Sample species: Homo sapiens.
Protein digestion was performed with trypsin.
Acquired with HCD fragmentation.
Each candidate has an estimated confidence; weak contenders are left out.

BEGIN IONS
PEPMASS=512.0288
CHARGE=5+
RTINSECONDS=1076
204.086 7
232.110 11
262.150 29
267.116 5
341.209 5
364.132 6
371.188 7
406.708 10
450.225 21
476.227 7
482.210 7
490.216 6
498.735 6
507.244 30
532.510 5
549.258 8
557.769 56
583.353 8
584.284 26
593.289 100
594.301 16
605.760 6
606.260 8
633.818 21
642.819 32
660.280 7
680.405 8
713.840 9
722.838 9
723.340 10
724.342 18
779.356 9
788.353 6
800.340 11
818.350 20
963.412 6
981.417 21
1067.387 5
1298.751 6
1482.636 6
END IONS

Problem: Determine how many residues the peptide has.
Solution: The peptide has 23 residues.

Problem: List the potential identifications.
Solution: AEKSDEGTYMC[+57.0215]VATNSAGHRESR (0.99)

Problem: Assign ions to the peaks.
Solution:
593.289  y11^2
557.769  y10^2
642.819  y12^2
507.244  y9^2
262.150  y2
584.284  y11-H2O^2
450.225  y8^2
981.417  b9
633.818  y12-H2O^2
818.350  b8
724.342  y6-NH3
800.340  b8-H2O
406.708  y7^2
723.340  y13^2 isotope
713.840  y13-H2O^2
722.838  y13^2
779.356  y14-H2O^2
549.258  y10-NH3^2
660.280  b6
482.210  b9-H2O^2
371.188  y6^2
498.735  y9-NH3^2
788.353  y14^2
963.412  b9-H2O